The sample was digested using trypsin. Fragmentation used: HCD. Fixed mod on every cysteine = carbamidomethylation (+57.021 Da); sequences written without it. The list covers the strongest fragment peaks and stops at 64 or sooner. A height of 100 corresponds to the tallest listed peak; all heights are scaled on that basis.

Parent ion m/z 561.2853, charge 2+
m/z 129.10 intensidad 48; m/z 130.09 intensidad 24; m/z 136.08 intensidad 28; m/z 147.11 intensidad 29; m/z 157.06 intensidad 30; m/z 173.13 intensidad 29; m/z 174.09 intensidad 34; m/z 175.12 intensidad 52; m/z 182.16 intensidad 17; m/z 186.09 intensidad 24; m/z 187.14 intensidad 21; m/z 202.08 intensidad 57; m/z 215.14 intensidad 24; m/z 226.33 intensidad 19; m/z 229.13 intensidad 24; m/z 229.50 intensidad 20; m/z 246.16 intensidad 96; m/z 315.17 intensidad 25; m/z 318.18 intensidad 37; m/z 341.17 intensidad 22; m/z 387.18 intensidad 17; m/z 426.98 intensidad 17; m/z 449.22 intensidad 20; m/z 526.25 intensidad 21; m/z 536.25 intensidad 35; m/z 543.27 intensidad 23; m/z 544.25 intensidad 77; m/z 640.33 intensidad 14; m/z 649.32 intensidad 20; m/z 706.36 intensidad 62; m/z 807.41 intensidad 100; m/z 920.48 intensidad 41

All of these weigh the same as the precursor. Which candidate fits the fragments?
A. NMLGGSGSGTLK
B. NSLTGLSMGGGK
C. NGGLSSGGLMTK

Candidate B: NSLTGLSMGGGK. How many b and y ions match? 1 for A, 10 for B and 1 for C.

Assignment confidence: secure
Peak assignments: 129.10 -> y1-H2O, 130.09 -> y1-NH3, 147.11 -> y1, 174.09 -> a2, 187.14 -> int LT-CO, 202.08 -> b2, 215.14 -> int LT, 315.17 -> b3, 318.18 -> y4, 449.22 -> y5, 536.25 -> y6, 649.32 -> y7, 706.36 -> y8, 807.41 -> y9, 920.48 -> y10